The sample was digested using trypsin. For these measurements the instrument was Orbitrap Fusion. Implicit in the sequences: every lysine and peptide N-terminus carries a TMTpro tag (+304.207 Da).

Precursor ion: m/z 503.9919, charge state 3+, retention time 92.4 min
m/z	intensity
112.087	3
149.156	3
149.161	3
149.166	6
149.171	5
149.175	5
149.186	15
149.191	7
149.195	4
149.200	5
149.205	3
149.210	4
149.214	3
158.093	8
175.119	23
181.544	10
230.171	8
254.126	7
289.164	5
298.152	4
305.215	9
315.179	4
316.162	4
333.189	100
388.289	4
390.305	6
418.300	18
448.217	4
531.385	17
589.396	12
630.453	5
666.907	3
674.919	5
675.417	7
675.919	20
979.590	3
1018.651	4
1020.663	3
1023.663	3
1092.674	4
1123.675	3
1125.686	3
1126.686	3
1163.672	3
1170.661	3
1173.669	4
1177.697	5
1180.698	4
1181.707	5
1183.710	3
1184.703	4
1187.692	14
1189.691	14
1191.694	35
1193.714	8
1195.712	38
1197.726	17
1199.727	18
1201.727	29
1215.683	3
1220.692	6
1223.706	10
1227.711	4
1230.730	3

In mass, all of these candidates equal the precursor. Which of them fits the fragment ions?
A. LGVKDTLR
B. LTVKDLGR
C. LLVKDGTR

C, namely LLVKDGTR.

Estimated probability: 0.99
Peak identities:
  112.087 immonium R-NH3
  158.093 y1-NH3
  175.119 y1
  305.215 whole tag
  315.179 y3-H2O
  316.162 y3-NH3
  333.189 y3
  390.305 a1
  418.300 b1
  448.217 y4
  531.385 b2
  589.396 b5^2
  630.453 b3
  979.590 y6
  1092.674 y7